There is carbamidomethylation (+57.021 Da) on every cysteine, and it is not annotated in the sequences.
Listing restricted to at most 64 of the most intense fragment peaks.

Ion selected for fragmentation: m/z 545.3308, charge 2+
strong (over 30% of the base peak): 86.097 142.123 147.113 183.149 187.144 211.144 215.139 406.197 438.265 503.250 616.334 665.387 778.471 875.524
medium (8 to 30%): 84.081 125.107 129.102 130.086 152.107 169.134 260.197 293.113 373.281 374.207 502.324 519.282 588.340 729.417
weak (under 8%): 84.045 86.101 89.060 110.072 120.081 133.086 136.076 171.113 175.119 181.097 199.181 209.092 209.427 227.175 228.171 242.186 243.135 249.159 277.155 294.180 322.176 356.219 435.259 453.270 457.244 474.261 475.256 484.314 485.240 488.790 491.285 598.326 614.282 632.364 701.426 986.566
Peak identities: {"147.113": "y1 +K", "260.197": "y2 +I", "373.281": "y3 +L", "502.324": "y4 +E", "665.387": "y5 +Y", "778.471": "y6 +L", "875.524": "y7 +P", "438.265": "y7++", "488.790": "y8++ +T", "215.139": "b2 +LT", "588.340": "b5 +PLY", "129.102": "y1-H2O", "130.086": "y1-NH3", "242.186": "y2-H2O", "484.314": "y4-H2O", "294.180": "b3-H2O", "187.144": "a2", "183.149": "PL-CO internal", "199.181": "LI-CO internal", "211.144": "PL internal", "227.175": "LI internal", "243.135": "EL internal", "249.159": "LY-CO internal", "277.155": "LY internal", "293.113": "YE internal", "356.219": "ELI internal", "374.207": "PLY internal", "406.197": "LYE internal", "475.256": "TPLY internal", "503.250": "PLYE internal", "519.282": "LYEL internal", "616.334": "PLYEL internal", "729.417": "PLYELI internal", "84.045": "immonium E-H2O", "84.081": "immonium K-NH3", "86.097": "immonium L/I", "136.076": "immonium Y"}
Likeliest peptide: LTPLYELIK, 0.99
Formula: C53H88N10O14
Precursor mass error: -1.0 ppm
Intensity explained: 87%
Cleavages seen: 8 of 8
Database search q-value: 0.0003
Observed mass: 1088.647 Da

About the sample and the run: The sample originates from Ursus arctos arctos. Experimental condition: material: blood plasma (EDTA); extract: 50K MWCO filter permeate. The peptides come from proteins digested with trypsin. The instrument in this experiment was Q Exactive HF; ions were fragmented by HCD.